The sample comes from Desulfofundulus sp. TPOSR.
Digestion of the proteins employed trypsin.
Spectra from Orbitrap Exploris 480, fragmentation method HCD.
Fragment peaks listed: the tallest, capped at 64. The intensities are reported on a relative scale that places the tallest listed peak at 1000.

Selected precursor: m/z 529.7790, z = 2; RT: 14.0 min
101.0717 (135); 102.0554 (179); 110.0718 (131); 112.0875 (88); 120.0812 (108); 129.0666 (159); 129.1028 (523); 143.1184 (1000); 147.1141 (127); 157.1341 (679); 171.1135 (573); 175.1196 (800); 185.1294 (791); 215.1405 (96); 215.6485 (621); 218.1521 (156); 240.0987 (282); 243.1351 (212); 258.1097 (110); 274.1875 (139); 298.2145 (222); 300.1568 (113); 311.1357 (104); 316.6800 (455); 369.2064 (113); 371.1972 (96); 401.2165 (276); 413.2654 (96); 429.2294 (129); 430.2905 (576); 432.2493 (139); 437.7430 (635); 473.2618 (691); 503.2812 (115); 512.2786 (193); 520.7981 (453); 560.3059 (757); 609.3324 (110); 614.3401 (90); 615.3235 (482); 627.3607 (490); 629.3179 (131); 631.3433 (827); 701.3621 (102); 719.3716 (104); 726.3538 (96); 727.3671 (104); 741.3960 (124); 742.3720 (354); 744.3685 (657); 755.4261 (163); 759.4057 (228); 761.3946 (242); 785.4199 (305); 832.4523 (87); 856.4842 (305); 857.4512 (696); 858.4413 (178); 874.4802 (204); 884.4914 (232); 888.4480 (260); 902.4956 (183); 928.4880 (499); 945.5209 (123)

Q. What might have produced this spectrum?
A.
1) GLEQAGADVAK: 0.99

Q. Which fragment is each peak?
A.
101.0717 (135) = Imm-Q; 102.0554 (179) = Imm-E; 110.0718 (131) = ?; 112.0875 (88) = ?; 120.0812 (108) = ?; 129.0666 (159) = ?; 129.1028 (523) = y1-H2O; 143.1184 (1000) = a2; 147.1141 (127) = y1; 157.1341 (679) = ?; 171.1135 (573) = b2; 175.1196 (800) = ?; 185.1294 (791) = ?; 215.1405 (96) = ?; 215.6485 (621) = ?; 218.1521 (156) = y2; 240.0987 (282) = ?; 243.1351 (212) = ?; 258.1097 (110) = ?; 274.1875 (139) = ?; 298.2145 (222) = ?; 300.1568 (113) = b3; 311.1357 (104) = ?; 316.6800 (455) = ?; 369.2064 (113) = ?; 371.1972 (96) = y8-H2O++; 401.2165 (276) = ?; 413.2654 (96) = ?; 429.2294 (129) = ?; 430.2905 (576) = ?; 432.2493 (139) = y4; 437.7430 (635) = ?; 473.2618 (691) = ?; 503.2812 (115) = y5; 512.2786 (193) = ?; 520.7981 (453) = ?; 560.3059 (757) = y6; 609.3324 (110) = ?; 614.3401 (90) = ?; 615.3235 (482) = ?; 627.3607 (490) = ?; 629.3179 (131) = ?; 631.3433 (827) = y7; 701.3621 (102) = ?; 719.3716 (104) = ?; 726.3538 (96) = ?; 727.3671 (104) = ?; 741.3960 (124) = y8-H2O; 742.3720 (354) = y8-NH3; 744.3685 (657) = ?; 755.4261 (163) = ?; 759.4057 (228) = y8; 761.3946 (242) = ?; 785.4199 (305) = ?; 832.4523 (87) = ?; 856.4842 (305) = ?; 857.4512 (696) = ?; 858.4413 (178) = ?; 874.4802 (204) = ?; 884.4914 (232) = ?; 888.4480 (260) = y9; 902.4956 (183) = ?; 928.4880 (499) = ?; 945.5209 (123) = ?
Likely co-fragmented peptide: LALESDRVR/2 at m/z 529.80, with 175.1196 is y1 | 185.1294 is b2 | 274.1875 is y2 | 298.2145 is b3 | 430.2905 is y3 | 629.3179 is b6 | 761.3946 is y6 | 785.4199 is b7 | 874.4802 is y7 | 884.4914 is b8 | 945.5209 is y8